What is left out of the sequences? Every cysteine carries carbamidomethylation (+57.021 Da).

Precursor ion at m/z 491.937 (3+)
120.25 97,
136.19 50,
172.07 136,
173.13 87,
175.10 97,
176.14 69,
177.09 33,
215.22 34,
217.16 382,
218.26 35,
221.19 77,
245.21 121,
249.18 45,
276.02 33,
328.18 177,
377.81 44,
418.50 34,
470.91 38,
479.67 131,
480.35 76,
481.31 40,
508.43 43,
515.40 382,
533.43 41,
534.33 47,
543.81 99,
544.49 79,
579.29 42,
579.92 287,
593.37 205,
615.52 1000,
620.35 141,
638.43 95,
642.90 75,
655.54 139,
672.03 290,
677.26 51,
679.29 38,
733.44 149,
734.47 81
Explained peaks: y1 175.10, y6 655.54, y6²⁺ 328.18, y7²⁺ 377.81, y9²⁺ 479.67, y10²⁺ 515.40, y11²⁺ 579.92, y12²⁺ 615.52, y13²⁺ 672.03, b2 245.21, y6-NH3 638.43, a2 217.16, F immonium 120.25
Ranking:
#1 MLAEAGFVPGAVRR	secure, 99%
Mods: none; Elemental formula: C65H108N20O17S; Monoisotopic mass: 1472.7922 Da; Backbone bonds with an ion: 8 of 13; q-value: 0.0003; Order not shown by the fragments: G6-F7, P9-R13

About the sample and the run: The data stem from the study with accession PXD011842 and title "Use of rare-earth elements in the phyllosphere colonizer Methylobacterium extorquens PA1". Sampled organism(s): Methylorubrum extorquens PA1. Sample details: strain: PA1; material: bacterial cells. The proteins had been digested by trypsin. Spectra were acquired by HCD fragmentation; the instrument was Orbitrap Fusion. Expect fragment mass errors of up to 0.5 m/z.